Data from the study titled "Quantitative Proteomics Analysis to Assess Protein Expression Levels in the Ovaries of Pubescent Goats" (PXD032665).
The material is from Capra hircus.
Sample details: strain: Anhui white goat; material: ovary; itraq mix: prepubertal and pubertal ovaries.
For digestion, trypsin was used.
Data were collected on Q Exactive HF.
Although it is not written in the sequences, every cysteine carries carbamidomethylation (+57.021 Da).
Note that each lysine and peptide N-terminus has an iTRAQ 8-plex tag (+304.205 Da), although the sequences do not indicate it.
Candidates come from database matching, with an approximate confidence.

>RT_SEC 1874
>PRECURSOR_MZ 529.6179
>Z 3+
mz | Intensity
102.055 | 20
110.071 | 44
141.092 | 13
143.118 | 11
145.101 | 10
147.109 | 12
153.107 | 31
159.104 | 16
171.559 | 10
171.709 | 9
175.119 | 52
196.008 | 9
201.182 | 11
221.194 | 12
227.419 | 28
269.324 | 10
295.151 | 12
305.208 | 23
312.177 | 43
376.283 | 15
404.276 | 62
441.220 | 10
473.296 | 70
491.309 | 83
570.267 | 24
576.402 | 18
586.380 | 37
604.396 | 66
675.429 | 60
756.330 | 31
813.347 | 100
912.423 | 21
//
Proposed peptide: VSLAVGGEEEHR 99%
Elemental formula: C60[13C]7H111N20[15N]O23
Calculated monoisotopic mass: 1585.8367 Da
Explained intensity: 79%
Cleavages seen: 10 of 11
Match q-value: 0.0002
Residues whose order the peaks leave open: G7-E8
Fragment matches: y1 at 175.119, y2 at 312.177, y3 at 441.220, y4 at 570.267, y6 at 756.330, y7 at 813.347, y8 at 912.423, b1 at 404.276, b2 at 491.309, b3 at 604.396, b4 at 675.429, y2-NH3 at 295.151, b2-H2O at 473.296, b3-H2O at 586.380, a1 at 376.283, a3 at 576.402, immonium E at 102.055, immonium H at 110.071